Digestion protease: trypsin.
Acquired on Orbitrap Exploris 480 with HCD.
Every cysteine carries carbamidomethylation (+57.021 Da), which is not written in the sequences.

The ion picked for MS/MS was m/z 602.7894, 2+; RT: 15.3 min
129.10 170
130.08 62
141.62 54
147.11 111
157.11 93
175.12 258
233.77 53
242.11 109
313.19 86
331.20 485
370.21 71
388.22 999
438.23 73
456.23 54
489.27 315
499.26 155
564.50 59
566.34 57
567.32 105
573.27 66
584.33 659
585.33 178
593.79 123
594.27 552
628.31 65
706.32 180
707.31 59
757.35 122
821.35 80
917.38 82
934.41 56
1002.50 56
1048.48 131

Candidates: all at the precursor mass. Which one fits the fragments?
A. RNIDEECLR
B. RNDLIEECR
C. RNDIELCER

Answer A: RNIDEECLR.

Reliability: very high, 99%
Ion assignments: 157.11 is y1-H2O, 175.12 is y1, 499.26 is b4, 593.79 is precursor-H2O(2+), 594.27 is precursor-NH3(2+), 628.31 is b5, 706.32 is y5, 757.35 is b6, 821.35 is y6, 917.38 is b7, 1048.48 is y8